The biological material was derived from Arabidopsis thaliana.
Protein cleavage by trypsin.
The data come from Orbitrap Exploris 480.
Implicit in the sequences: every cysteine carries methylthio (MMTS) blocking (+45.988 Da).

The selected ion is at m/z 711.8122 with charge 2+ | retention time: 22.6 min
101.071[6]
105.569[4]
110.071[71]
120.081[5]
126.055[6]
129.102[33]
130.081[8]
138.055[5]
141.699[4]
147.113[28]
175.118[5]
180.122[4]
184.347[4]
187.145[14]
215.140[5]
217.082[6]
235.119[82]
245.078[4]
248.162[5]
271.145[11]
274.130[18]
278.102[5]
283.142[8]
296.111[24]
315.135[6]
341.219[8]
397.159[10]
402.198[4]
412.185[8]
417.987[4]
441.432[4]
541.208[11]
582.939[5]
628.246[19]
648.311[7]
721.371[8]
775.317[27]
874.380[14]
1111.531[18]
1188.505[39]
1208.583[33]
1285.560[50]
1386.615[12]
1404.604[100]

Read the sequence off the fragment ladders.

Precursor m/z = 711.8122, charge = 2+, neutral mass = 1421.610 Da.

Beginning at water plus a proton (19.018), read the y ions from the C-terminus:
y1 147.113: +128.095 = K
y2 296.111: +148.998 = C(+45.99)
y3 397.159: +101.048 = T
y5 541.208: +144.049 = a gap, perhaps G + S
y6 628.246: +87.038 = S
y7 775.317: +147.071 = F
y8 874.380: +99.063 = V
y 1188.505: +314.125 = a gap, perhaps Q + W
y 1285.560: +97.055 = P
Going from the last y ion to the whole peptide (MH+): 137.06 = H

b series, N-terminal residue first, counted from a proton (1.007):
b2 235.119: +234.112 = a gap, perhaps A + Y, or F + S, or H + P
b 648.311: +413.192 = a gap of unknown composition

The steps fix HP[314.125]VFS[144.049]TCK, where a mass stands for residues that they leave open.

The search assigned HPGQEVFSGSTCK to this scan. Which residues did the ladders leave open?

The gap of 314.125 is GQE, calculated 314.123.
The gap of 144.049 is GS, calculated 144.053.
Peptide mass: 1421.607 Da (calculated).

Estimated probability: 99%
Ions assigned: 101.071 immonium Q | 110.071 immonium H | 120.081 immonium F | 129.102 y1-H2O | 147.113 y1 | 235.119 b2 | 274.130 b3-H2O | 278.102 y2-H2O | 283.142 internal PGQ | 296.111 y2 | 397.159 y3 | 412.185 internal PGQE | 541.208 y5 | 628.246 y6 | 648.311 b6 | 775.317 y7 | 874.380 y8 | 1188.505 y11 | 1285.560 y12